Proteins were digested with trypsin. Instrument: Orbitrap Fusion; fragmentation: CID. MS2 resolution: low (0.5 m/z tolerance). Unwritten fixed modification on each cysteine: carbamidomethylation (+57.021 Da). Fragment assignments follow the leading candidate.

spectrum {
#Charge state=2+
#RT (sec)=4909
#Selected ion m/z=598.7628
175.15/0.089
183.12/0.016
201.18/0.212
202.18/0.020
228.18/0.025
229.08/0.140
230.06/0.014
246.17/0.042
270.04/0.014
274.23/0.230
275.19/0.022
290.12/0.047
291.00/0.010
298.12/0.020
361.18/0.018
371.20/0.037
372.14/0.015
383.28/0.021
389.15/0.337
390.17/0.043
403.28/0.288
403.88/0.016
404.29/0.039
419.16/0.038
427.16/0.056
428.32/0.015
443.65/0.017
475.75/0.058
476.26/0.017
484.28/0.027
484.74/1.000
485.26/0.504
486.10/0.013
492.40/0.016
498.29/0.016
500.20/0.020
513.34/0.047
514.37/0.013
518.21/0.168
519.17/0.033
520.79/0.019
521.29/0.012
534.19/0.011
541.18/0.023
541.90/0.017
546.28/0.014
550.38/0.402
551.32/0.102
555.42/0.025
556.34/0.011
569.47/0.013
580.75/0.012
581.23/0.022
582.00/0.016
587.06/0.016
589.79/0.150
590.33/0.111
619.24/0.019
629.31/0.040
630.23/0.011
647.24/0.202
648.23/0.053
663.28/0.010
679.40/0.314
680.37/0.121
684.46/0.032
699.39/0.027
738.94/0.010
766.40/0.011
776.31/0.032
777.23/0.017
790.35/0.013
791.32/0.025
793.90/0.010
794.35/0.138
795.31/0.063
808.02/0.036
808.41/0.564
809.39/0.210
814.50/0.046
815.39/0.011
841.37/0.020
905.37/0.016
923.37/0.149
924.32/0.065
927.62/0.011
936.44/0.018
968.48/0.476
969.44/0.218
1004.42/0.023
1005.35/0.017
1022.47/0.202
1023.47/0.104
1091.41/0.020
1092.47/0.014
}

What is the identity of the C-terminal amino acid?
Residue: arginine (R).

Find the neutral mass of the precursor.
It is 1195.511 Da, since (m/z − 1.00728) × 2 gives that value.

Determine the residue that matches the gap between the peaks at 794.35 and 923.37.
Observed 129.02, residue mass 129.04, matched to glutamate (E).

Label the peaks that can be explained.
y(1) (175.15), a(2) (201.18), b(2) (229.08), y(2) (274.23), b(3)-H2O (371.20), b(3) (389.15), b(3) M+1 (390.17), y(3) (403.28), y(7)++ (484.74), b(4) (518.21), b(4) M+1 (519.17), y(4) (550.38), y(4) M+1 (551.32), precursor-H2O++ (589.79), b(5)-H2O (629.31), b(5)-H2O M+1 (630.23), b(5) (647.24), b(5) M+1 (648.23), y(5) (679.40), y(5) M+1 (680.37), b(6)-H2O (776.31), b(6)-H2O M+1 (777.23), y(6)-NH3 (791.32), b(6) (794.35), b(6) M+1 (795.31), y(6) (808.41), y(6) M+1 (809.39), b(7) (923.37), b(7) M+1 (924.32), y(7) (968.48), y(7) M+1 (969.44), b(8)-H2O (1004.42), b(8)-H2O M+1 (1005.35), b(8) (1022.47), b(8) M+1 (1023.47)

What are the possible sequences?
DLCEEFEVR [very high]

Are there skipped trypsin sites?
Missed cleavages: none.

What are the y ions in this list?
y1, y2, y3, y4, y5, y6 and y7.

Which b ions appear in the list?
b2, b3, b4, b5, b6, b7 and b8.

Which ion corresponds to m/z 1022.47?
The peak at m/z 1022.47 belongs to b(8), i.e. the first 8 residues (DLCEEFEV), charge 1+.